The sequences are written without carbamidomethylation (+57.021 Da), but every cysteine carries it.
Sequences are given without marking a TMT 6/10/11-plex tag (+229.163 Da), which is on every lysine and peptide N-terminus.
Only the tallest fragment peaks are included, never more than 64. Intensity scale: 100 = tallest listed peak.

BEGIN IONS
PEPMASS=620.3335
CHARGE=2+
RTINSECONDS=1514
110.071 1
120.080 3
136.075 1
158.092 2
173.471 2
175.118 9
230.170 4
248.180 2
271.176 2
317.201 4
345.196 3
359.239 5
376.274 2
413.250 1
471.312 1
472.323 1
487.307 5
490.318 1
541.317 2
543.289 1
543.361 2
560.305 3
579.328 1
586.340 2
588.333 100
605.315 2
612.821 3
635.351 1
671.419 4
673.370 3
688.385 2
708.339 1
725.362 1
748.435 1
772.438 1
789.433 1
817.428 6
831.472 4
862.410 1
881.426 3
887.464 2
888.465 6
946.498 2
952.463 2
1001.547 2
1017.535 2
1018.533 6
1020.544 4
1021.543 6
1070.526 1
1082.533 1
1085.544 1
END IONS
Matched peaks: y1 +R at 175.118 | y3 +AL at 359.239 | y5 +FE at 635.351 | y6 +I at 748.435 | b1 +D at 345.196 | b3 +M(+15.99)I at 605.315 | b5 +FE at 881.426 | b6 +A at 952.463 | y1-NH3 at 158.092 | y2-NH3 at 271.176 | y7-CH4SO at 831.472 | b3-CH4SO at 541.317 | b4-CH4SO at 688.385 | b5-CH4SO at 817.428 | b6-CH4SO at 888.465 | b7-CH4SO at 1001.547 | a1 at 317.201 | prec-CH4SO^2+ at 588.333 | Imm-F at 120.080 | tag ion at 230.170
Best match: DM(+15.99)IFEALR - firm
PTMs: oxidation on M2 | Bonds covered: 6 of 7 | Organism: Chaetomium thermophilum | Precursor neutral mass: 1238.652 Da | Order not fixed by the main ion series: F4-E5

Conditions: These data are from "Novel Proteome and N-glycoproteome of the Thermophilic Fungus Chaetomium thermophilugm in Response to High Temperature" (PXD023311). Sample source (organism): Thermochaetoides thermophila. Recorded for this sample: strain: CGMCC 3.17990; material: mycelium; medium: CCM medium; time: 3 days growth; temperature: 30, 50 and 55 °C mixed in one TMT set; fraction: 2. Protein digestion was performed with trypsin. Instrument: Q Exactive Plus; fragmentation: HCD.